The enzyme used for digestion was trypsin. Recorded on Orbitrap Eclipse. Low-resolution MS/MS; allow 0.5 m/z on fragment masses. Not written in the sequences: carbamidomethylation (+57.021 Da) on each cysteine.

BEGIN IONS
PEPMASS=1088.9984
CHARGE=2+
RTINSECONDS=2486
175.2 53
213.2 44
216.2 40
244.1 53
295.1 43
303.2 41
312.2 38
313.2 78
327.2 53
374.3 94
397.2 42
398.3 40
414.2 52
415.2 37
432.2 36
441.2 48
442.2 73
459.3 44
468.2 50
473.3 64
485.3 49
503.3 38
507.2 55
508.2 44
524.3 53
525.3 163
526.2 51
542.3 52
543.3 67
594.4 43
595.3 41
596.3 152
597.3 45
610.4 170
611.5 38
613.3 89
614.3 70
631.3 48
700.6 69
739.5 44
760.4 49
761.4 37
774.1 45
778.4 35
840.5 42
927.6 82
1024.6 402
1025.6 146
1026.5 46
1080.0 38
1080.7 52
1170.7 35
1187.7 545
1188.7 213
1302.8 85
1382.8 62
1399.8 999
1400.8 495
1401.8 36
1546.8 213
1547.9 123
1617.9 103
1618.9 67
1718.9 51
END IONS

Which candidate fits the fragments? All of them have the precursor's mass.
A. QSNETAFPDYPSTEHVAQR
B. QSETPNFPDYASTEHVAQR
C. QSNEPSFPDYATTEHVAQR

Option A, QSNETAFPDYPSTEHVAQR.

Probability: 99%
Ions assigned: 175.2 (y1); 216.2 (b2); 303.2 (y2); 312.2 (b3-H2O); 313.2 (b3-NH3); 374.3 (y3); 441.2 (b4-H2O); 442.2 (b4-NH3); 459.3 (b4); 473.3 (y4); 542.3 (b5-H2O); 543.3 (b5-NH3); 594.4 (y10^2); 610.4 (y5); 611.5 (y5+i); 613.3 (b6-H2O); 631.3 (b6); 700.6 (y12^2); 739.5 (y6); 760.4 (b7-H2O); 774.1 (y13^2); 778.4 (b7); 840.5 (y7); 927.6 (y8); 1024.6 (y9); 1025.6 (y9+i); 1170.7 (y10-NH3); 1187.7 (y10); 1188.7 (y10+i); 1302.8 (y11); 1382.8 (y12-NH3); 1399.8 (y12); 1400.8 (y12+i); 1546.8 (y13); 1547.9 (y13+i); 1617.9 (y14); 1618.9 (y14+i); 1718.9 (y15)